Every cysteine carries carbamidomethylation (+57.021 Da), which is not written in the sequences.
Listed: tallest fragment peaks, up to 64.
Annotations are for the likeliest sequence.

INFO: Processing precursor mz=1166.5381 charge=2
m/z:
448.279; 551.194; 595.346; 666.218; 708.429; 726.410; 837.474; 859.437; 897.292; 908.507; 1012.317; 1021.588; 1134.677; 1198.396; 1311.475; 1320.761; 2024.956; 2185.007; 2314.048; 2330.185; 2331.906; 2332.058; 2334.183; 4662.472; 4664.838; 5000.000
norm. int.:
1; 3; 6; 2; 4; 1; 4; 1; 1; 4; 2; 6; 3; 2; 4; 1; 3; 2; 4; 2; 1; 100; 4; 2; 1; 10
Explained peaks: y4 (448.279) | y5 (595.346) | y6 (708.429) | y7 (837.474) | y8 (908.507) | y9 (1021.588) | y10 (1134.677) | y11 (1320.761) | y18 (2024.956) | y19 (2185.007) | b5 (551.194) | b6 (666.218) | b8 (897.292) | b9 (1012.317) | b10 (1198.396) | b11 (1311.475) | p (2332.058)
Call: FCGGEDCADWLLAEIFTLSK
Posterior probability: 0.50
Alternatives: FCGGEDCADWILAEIFTLSK, 0.50
Measured neutral mass: 2331.062 Da

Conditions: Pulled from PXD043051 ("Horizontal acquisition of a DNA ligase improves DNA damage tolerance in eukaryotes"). The sample derives from Adineta vaga. Digestion protease: trypsin. Measurements were performed with timsTOF Pro as the instrument.